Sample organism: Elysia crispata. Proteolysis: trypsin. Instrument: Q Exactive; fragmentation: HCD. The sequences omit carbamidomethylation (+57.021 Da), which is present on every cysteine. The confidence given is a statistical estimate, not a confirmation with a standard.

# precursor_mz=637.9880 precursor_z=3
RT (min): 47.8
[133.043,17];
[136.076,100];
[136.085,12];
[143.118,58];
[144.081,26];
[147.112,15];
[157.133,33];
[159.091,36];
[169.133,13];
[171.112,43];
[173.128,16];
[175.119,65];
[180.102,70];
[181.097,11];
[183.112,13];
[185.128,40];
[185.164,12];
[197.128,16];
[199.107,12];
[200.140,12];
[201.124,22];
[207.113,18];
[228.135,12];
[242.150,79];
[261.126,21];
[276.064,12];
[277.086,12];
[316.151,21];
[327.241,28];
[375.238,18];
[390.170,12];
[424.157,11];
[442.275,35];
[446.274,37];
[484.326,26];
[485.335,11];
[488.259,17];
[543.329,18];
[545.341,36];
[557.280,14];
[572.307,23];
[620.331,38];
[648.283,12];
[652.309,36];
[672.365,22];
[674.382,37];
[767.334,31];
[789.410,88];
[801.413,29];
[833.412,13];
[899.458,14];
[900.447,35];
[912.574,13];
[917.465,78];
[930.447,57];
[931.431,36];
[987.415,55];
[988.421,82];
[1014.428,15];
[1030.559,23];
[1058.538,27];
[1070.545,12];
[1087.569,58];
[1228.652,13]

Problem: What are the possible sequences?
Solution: IM(ox)EFFGLKEEETPAVR [near certain, 99%]

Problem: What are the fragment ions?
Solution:
175.12  y1
930.45  y8
442.28  y4
801.41  y7
1058.54  y9
672.37  y6
261.13  b2
543.33  y5
197.13  b2-CH4SO
1228.65  y11
390.17  b3

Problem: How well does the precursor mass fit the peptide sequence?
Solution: Theoretical m/z = 637.9889, thus error = -1.4 ppm.

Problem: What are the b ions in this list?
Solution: b2 and b3.